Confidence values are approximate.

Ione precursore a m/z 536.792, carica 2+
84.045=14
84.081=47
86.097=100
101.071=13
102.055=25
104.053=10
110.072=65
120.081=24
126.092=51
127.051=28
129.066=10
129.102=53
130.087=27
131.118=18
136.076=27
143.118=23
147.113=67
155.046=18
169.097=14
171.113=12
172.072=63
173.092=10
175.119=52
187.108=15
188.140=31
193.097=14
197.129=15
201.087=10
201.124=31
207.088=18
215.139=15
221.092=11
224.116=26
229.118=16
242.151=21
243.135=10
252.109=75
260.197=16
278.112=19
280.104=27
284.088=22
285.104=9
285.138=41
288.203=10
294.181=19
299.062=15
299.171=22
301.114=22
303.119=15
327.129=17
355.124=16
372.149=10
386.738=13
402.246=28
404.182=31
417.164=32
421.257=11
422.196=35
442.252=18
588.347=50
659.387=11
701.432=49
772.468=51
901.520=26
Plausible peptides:
1. GNEALK[+58.0055]NLR - moderate, 75%
2. none of these - very low, 25%
Measured neutral mass: 1071.569 Da
Ions assigned: y1 (175.119), y2 (288.203), y3 (402.246), y4 (588.347), y5 (701.432), y6 (772.468), y6++ (386.738), y7 (901.520), b2 (172.072), b3 (301.114), b4 (372.149), y7-H2O++ (442.252), b2-NH3 (155.046), b3-NH3 (284.088), b4-NH3 (355.124), immonium E-H2O (84.045), immonium L/I (86.097), immonium E (102.055)

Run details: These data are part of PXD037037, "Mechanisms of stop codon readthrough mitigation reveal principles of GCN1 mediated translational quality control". Species in the dataset: Caenorhabditis elegans and Homo sapiens. enzyme=trypsin. Fragmentation by HCD; spectra measured on Q Exactive HF.